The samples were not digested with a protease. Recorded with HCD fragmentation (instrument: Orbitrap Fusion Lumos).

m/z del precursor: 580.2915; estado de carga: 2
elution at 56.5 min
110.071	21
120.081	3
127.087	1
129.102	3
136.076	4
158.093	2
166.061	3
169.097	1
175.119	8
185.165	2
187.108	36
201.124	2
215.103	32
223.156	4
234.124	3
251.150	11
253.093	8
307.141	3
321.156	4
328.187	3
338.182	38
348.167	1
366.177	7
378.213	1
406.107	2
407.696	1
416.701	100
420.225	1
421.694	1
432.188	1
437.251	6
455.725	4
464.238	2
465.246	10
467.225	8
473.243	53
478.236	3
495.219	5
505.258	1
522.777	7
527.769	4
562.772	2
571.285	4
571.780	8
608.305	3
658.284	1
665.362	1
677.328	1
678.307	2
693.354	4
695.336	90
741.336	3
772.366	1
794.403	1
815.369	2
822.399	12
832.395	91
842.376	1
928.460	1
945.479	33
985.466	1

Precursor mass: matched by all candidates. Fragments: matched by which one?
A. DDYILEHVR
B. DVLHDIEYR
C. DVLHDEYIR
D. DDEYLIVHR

Select B (DVLHDIEYR).

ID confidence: 0.99
Identified fragments:
| m/z | ion |
|---|---|
| 175.119 | y1 |
| 338.182 | y2 |
| 467.225 | y3 |
| 695.336 | y5 |
| 348.167 | y5^2+ |
| 832.395 | y6 |
| 416.701 | y6^2+ |
| 945.479 | y7 |
| 473.243 | y7^2+ |
| 522.777 | y8^2+ |
| 215.103 | b2 |
| 328.187 | b3 |
| 465.246 | b4 |
| 693.354 | b6 |
| 822.399 | b7 |
| 985.466 | b8 |
| 158.093 | y1-17 |
| 321.156 | y2-17 |
| 677.328 | y5-18 |
| 678.307 | y5-17 |
| 815.369 | y6-17 |
| 407.696 | y6-18^2+ |
| 928.460 | y7-17 |
| 464.238 | y7-18^2+ |
| 187.108 | a2 |
| 437.251 | a4 |
| 665.362 | a6 |
| 794.403 | a7 |
| 571.285 | p-18^2+ |
| 571.780 | p-17^2+ |
| 223.156 | internal LH-28 |
| 251.150 | internal LH |
| 253.093 | internal HD |
| 366.177 | internal LHD |
| 495.219 | internal HDIE |
| 110.071 | Imm-H |
| 136.076 | Imm-Y |